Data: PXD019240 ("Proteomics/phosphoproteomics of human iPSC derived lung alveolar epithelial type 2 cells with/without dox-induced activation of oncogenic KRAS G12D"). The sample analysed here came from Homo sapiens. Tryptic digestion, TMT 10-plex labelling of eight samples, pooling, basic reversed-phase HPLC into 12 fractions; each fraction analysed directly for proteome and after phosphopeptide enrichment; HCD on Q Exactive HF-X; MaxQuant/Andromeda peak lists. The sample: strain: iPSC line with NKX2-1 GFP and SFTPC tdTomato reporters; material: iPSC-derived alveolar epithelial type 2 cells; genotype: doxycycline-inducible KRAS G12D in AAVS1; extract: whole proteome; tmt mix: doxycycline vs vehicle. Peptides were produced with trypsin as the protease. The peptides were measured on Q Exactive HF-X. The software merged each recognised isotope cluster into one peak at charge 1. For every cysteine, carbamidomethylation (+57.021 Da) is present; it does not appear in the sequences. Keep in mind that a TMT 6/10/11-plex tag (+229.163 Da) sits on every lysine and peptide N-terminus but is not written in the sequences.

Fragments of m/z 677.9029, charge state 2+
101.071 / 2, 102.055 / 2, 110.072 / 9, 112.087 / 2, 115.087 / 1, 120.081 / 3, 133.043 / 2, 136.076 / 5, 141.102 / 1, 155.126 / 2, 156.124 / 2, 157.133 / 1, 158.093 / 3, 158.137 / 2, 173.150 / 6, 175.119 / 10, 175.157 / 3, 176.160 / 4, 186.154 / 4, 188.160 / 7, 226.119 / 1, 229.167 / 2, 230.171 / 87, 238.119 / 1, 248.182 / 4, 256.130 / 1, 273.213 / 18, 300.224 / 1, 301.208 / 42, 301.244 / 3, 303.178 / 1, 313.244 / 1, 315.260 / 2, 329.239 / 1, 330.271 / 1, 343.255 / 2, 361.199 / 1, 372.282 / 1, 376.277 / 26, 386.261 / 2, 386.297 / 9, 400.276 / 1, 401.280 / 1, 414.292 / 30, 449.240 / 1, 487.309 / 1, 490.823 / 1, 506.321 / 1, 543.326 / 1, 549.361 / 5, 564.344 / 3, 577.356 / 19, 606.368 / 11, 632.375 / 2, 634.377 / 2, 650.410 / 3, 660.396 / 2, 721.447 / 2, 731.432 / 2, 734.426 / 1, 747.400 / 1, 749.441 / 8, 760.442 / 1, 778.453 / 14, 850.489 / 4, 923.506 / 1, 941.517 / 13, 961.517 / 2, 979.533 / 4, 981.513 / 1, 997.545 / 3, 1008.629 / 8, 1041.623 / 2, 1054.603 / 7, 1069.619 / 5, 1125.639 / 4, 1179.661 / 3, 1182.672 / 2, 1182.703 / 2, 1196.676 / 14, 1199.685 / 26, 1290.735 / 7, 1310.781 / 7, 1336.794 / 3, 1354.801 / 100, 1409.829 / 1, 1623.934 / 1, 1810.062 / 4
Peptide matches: {"ALYTATEK": "99%"}
PTMs: only the fixed ones
Chemical formula: C56[13C]8H105N11[15N]2O18
Precursor error: +0.2 ppm
Explained intensity: 67%
Cleavages seen: 6 of 7
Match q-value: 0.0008
Measured neutral mass: 1353.791 Da
Ion assignments:
102.055 → Imm-E
136.076 → Imm-Y
230.171 → cleaved tag
273.213 → a1
301.208 → b1
376.277 → y1
386.297 → a2
414.292 → b2
449.240 → int. LYTA
487.309 → y2-H2O
549.361 → a3
577.356 → b3
606.368 → y3
660.396 → b4-H2O
721.447 → a5
731.432 → b5-H2O
749.441 → b5
760.442 → y5-H2O
778.453 → y5
850.489 → b6
923.506 → y6-H2O
941.517 → y6
961.517 → b7-H2O
979.533 → b7
1054.603 → y7
1354.801 → p